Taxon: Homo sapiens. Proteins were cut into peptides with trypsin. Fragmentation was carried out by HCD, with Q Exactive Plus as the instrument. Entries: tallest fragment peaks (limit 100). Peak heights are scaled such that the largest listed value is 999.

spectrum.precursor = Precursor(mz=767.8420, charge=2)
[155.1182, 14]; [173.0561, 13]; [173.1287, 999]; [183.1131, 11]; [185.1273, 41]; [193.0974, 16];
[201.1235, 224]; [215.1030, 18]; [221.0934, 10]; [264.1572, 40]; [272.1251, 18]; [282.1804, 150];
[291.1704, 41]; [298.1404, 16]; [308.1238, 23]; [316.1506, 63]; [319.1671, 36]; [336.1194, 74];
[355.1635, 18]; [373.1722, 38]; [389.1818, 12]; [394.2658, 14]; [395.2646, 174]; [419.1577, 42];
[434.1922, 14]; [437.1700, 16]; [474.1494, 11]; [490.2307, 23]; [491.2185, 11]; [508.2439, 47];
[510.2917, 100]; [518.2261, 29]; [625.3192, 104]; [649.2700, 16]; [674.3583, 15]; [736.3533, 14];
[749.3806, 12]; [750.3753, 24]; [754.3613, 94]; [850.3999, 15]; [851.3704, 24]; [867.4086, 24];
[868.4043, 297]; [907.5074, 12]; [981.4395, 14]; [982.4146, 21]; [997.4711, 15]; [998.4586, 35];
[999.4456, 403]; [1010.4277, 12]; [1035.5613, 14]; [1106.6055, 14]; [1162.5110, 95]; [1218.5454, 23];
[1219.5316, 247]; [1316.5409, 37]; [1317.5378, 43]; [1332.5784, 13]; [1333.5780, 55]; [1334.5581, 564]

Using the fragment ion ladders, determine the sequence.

Given a precursor m/z of 767.8420 and a charge of 2+, the neutral mass equals 1533.669 Da.

Reading from the C-terminal end, the y series starts at water plus a proton (19.018):
y1 185.1273: +166.1095 = R(+10.01)
y2 282.1804: +97.0531 = P
y3 395.2646: +113.0842 = L/I
y4 510.2917: +115.0271 = D
y5 625.3192: +115.0275 = D
y6 754.3613: +129.0421 = E
y7 868.4043: +114.0430 = N
y8 999.4456: +131.0413 = M
y9 1162.5110: +163.0654 = Y
y10 1219.5316: +57.0206 = G
y11 1334.5581: +115.0265 = D
Beyond the last y ion, up to the whole peptide (MH+): 200.12 = a gap that could be L/I + S, or T + V

From the N-terminus, the b series, with one proton (1.007) as its origin:
b2 201.1235: +200.1162 = a gap that could be L/I + S, or T + V
b3 316.1506: +115.0271 = D
b4 373.1722: +57.0216 = G

Together the steps give <200.1162>DGYMNEDDLPR[+10.0083], with each open stretch written as its mass. Each L may be isoleucine.

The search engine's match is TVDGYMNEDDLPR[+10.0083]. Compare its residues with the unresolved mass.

200.1162: TV, 200.116 by calculation
Calculated mass 1533.664 Da; observed 1533.669 Da.

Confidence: confident
Fragment matches: 173.0561 internal DG | 173.1287 a2 | 183.1131 b2-H2O | 185.1273 y1 | 193.0974 internal GY-CO | 201.1235 b2 | 215.1030 internal VD | 221.0934 internal GY | 272.1251 internal VDG | 282.1804 y2 | 298.1404 b3-H2O | 316.1506 b3 | 336.1194 internal DGY | 355.1635 b4-H2O | 373.1722 b4 | 395.2646 y3 | 474.1494 internal NEDD | 491.2185 y8-H2O++ | 510.2917 y4 | 518.2261 b5-H2O | 625.3192 y5 | 649.2700 b6-H2O | 736.3533 y6-H2O | 754.3613 y6 | 850.3999 y7-H2O | 851.3704 y7-NH3 | 868.4043 y7 | 981.4395 y8-H2O | 982.4146 y8-NH3 | 999.4456 y8 | 1162.5110 y9 | 1219.5316 y10 | 1316.5409 y11-H2O | 1317.5378 y11-NH3 | 1334.5581 y11